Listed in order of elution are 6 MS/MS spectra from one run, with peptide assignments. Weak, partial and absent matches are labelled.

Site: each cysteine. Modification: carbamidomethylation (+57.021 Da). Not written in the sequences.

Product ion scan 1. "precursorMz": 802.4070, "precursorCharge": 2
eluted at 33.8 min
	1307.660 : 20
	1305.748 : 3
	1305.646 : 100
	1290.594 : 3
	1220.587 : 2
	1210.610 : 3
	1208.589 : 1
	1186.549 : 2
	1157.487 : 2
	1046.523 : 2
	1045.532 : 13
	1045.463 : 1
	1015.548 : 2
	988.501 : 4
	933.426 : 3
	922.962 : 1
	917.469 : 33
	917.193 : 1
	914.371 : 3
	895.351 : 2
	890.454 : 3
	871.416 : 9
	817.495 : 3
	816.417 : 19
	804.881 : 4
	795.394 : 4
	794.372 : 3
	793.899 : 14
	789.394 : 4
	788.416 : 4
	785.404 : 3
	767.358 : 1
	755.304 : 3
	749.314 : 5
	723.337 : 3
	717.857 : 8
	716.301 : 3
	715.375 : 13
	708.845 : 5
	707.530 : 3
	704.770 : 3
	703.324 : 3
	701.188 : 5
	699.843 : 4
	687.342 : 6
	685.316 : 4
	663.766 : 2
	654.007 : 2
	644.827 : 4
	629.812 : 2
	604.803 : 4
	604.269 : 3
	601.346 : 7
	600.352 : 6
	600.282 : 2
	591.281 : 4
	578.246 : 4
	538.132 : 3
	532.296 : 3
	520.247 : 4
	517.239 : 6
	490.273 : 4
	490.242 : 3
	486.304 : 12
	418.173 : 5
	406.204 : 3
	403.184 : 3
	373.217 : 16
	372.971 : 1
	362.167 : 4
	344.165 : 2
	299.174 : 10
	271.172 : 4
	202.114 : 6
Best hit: VAQPYGATTN[Deamidated]NLPTR (0.90); VAQPYGATTNN[Deamidated]LPTR (0.10)
The peaks do not settle the modification site.
Calculated monoisotopic mass: 1602.8002 Da | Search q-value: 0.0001 | Observed mass: 1602.799 Da
Ion assignments, taking the likeliest candidate: [(271.172, "a3"), (299.174, "b3"), (373.217, "y3"), (486.304, "y4"), (591.281, "internal PYGATT"), (600.352, "y5"), (604.803, "y11 2+"), (687.342, "b7"), (708.845, "y13-NH3 2+"), (715.375, "y6"), (793.899, "precursor-NH3 2+"), (816.417, "y7"), (871.416, "b9-H2O"), (917.469, "y8"), (988.501, "y9"), (1045.532, "y10"), (1208.589, "y11"), (1305.646, "y12")]

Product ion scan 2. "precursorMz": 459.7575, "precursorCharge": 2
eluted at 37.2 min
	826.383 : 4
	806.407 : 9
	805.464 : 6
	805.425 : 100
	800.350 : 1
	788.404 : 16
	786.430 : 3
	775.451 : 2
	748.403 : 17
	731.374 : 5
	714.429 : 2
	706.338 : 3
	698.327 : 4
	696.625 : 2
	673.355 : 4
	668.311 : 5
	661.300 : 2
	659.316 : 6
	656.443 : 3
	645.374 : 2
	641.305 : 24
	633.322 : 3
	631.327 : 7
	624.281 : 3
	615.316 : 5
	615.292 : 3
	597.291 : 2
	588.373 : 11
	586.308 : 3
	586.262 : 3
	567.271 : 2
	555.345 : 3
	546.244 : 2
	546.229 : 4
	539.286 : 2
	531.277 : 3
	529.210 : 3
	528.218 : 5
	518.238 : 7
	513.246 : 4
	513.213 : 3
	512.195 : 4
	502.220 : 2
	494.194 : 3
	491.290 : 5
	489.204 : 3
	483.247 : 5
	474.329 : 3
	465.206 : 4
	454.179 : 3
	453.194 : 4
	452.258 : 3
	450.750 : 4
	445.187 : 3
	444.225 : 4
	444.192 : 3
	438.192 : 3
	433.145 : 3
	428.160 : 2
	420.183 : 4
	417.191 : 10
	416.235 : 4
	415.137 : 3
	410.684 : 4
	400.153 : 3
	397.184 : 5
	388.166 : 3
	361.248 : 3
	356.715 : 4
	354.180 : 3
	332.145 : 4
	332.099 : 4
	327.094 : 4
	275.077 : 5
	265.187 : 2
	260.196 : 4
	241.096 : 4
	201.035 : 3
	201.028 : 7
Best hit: IGCNLTIK (0.99)
Calculated monoisotopic mass: 917.5004 Da | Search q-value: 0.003 | Observed mass: 917.500 Da
Ion assignments: [(260.196, "y2"), (361.248, "y3"), (388.166, "internal CNL"), (417.191, "a4"), (428.160, "b4-NH3"), (445.187, "b4"), (450.750, "precursor-H2O 2+"), (474.329, "y4"), (588.373, "y5"), (631.327, "a6"), (641.305, "b6-H2O"), (659.316, "b6"), (731.374, "y6-NH3"), (748.403, "y6"), (788.404, "y7-NH3"), (805.425, "y7")]

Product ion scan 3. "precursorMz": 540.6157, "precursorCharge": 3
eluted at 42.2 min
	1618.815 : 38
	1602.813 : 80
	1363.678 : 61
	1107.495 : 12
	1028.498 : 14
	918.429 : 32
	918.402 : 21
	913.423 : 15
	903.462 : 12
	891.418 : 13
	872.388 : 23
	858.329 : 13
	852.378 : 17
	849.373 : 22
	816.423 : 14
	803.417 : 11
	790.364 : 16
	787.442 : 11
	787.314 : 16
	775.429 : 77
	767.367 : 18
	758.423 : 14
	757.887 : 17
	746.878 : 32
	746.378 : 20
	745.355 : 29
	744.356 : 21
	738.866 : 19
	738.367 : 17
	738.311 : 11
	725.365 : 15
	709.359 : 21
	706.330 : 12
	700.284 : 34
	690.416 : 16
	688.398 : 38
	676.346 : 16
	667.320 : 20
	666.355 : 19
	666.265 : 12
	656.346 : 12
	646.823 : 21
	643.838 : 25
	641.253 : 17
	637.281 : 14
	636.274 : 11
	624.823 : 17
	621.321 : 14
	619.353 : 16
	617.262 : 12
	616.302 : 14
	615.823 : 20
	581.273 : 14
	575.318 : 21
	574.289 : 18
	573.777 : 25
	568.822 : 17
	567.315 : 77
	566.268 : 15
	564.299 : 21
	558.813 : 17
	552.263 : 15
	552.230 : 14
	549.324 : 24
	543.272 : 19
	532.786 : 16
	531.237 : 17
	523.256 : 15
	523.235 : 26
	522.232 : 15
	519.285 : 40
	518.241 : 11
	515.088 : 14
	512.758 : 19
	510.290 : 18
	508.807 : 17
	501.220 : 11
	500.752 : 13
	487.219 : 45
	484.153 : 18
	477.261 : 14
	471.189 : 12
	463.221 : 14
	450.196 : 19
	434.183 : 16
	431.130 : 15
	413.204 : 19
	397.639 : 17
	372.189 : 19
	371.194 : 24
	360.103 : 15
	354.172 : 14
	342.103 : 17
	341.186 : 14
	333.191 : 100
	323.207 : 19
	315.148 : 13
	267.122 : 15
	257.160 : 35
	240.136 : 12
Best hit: KQN[Deamidated]DEKTSLEIWK (0.98)
Calculated monoisotopic mass: 1618.8203 Da | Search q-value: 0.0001 | Observed mass: 1618.825 Da
Ion assignments: [(240.136, "b2-NH3"), (257.160, "b2"), (333.191, "y2"), (354.172, "b3-H2O"), (360.103, "internal N[Deamidated]DE"), (372.189, "b3"), (487.219, "b4"), (523.256, "b9 2+"), (567.315, "y9 2+"), (575.318, "y4"), (615.823, "y10-H2O 2+"), (616.302, "y10-NH3 2+"), (624.823, "y10 2+"), (688.398, "y5"), (744.356, "b6"), (746.378, "y12 2+"), (746.878, "y12 2+ isotope"), (758.423, "y6-NH3"), (775.429, "y6"), (1028.498, "b9-NH3"), (1363.678, "y11")]

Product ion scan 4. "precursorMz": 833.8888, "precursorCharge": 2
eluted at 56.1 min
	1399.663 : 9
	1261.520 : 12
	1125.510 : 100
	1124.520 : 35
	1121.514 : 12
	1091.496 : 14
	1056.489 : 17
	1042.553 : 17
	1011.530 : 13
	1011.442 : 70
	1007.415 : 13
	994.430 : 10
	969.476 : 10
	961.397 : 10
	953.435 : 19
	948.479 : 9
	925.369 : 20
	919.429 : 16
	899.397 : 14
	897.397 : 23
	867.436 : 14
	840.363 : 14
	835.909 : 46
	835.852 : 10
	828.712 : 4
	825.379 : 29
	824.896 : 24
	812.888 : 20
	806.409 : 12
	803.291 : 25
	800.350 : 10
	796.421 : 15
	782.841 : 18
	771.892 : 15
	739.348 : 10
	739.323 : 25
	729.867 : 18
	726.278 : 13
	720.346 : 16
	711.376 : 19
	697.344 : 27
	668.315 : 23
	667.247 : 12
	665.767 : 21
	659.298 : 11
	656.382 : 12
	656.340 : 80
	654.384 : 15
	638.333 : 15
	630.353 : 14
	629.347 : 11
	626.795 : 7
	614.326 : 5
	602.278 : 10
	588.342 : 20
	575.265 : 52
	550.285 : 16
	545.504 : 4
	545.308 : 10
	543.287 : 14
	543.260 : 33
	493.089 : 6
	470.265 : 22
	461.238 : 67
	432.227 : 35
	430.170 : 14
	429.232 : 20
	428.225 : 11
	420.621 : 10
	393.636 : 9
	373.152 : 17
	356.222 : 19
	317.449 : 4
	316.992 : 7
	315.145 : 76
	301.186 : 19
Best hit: IDWQLNGTYN[Deamidated]GEQK (0.98)
Calculated monoisotopic mass: 1665.7635 Da | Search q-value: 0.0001 | Observed mass: 1665.763 Da
Ion assignments: [(430.170, "internal DWQ"), (461.238, "y4"), (543.260, "b4"), (626.795, "y11 2+"), (638.333, "b5-H2O"), (656.340, "b5"), (739.323, "y6"), (824.896, "precursor-H2O 2+"), (825.379, "precursor-NH3 2+"), (840.363, "y7"), (897.397, "y8"), (994.430, "y9-NH3"), (1011.442, "y9"), (1091.496, "b9"), (1124.520, "y10")]

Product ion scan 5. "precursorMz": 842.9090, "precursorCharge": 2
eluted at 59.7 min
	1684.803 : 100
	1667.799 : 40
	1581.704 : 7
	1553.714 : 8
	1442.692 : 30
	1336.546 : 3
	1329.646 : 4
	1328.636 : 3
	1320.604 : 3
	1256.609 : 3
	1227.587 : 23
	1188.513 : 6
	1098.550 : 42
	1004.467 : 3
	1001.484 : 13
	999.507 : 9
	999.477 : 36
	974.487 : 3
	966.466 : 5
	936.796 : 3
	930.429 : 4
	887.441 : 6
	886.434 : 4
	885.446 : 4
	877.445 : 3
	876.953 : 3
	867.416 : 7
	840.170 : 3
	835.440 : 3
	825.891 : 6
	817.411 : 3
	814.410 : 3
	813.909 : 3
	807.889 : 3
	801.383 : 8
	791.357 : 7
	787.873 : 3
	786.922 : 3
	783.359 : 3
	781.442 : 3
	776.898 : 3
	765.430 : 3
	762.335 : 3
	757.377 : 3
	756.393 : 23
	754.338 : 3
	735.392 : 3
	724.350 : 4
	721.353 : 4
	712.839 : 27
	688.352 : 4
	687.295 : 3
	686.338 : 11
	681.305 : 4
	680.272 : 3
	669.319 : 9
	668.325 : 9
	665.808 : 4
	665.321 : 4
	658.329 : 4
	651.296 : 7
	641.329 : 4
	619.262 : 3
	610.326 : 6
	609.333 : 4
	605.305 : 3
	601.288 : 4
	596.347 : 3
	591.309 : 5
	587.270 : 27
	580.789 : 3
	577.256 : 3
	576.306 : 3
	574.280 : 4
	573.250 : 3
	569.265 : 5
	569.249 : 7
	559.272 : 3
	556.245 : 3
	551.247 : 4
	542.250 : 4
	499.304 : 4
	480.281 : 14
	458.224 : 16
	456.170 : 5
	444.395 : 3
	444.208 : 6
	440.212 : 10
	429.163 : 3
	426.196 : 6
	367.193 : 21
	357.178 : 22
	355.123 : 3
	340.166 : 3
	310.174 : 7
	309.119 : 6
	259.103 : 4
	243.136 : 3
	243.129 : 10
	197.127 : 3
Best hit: LENTEVNQ[Deamidated]FELGYK (0.70); LENTEVN[Deamidated]QFELGYK (0.25)
The peaks do not settle the modification site.
Observed mass: 1683.803 Da
Ion assignments, taking the likeliest candidate: [(243.136, "b2"), (310.174, "y2"), (357.178, "b3"), (367.193, "y3"), (440.212, "b4-H2O"), (444.208, "internal NTEV"), (458.224, "b4"), (480.281, "y4"), (559.272, "a5"), (569.249, "b5-H2O"), (587.270, "b5"), (591.309, "y5-H2O"), (609.333, "y5"), (668.325, "b6-H2O"), (669.319, "b6-NH3"), (686.338, "b6"), (712.839, "y12-H2O 2+"), (756.393, "y6"), (783.359, "b7-NH3"), (867.416, "y7-H2O"), (885.446, "y7"), (999.477, "y8"), (1098.550, "y9"), (1188.513, "b10-NH3"), (1227.587, "y10"), (1328.636, "y11"), (1329.646, "y11 isotope"), (1442.692, "y12"), (1553.714, "y13-H2O"), (1684.803, "precursor")]

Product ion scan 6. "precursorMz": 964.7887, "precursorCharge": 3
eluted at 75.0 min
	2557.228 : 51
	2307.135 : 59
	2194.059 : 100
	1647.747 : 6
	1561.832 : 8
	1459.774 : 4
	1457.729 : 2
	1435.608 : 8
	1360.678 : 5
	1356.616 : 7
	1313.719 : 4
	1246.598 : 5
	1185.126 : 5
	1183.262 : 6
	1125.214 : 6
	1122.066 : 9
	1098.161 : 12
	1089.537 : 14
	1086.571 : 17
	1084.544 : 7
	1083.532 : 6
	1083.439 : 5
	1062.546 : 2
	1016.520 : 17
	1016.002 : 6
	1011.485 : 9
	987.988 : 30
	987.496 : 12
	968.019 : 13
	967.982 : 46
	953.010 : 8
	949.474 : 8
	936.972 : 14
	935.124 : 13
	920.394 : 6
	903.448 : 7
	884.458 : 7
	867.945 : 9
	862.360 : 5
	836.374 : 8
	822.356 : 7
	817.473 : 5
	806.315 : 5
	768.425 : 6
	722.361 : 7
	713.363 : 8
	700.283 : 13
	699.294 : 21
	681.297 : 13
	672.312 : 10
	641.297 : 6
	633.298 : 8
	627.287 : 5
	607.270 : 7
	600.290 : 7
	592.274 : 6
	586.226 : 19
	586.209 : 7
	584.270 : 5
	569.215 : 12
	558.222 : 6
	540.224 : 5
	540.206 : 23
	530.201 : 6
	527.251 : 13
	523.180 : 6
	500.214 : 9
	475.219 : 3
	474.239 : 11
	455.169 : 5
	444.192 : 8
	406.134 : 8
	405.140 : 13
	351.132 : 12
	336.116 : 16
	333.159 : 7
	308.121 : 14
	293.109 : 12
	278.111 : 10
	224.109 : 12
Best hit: N[Deamidated]GYSYIYGTGDAATVLYAEDKYDITK (0.90)
Calculated monoisotopic mass: 2891.3389 Da | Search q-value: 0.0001 | Observed mass: 2891.344 Da
Ion assignments: [(308.121, "a3"), (336.116, "b3"), (405.140, "b4-H2O"), (527.251, "internal YSYI"), (558.222, "a5"), (586.209, "b5"), (681.297, "b6-H2O"), (699.294, "b6"), (862.360, "b7"), (936.972, "y17 2+"), (987.496, "y18 2+"), (1011.485, "y8"), (1016.002, "y19 2+"), (1360.678, "y24 2+"), (1435.608, "b14"), (1457.729, "y12"), (1647.747, "b16"), (2194.059, "y20"), (2307.135, "y21"), (2557.228, "y23")]

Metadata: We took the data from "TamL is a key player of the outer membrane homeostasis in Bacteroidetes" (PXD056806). Organism: Flavobacterium johnsoniae. Enzyme: trypsin. The instrument was timsTOF Pro.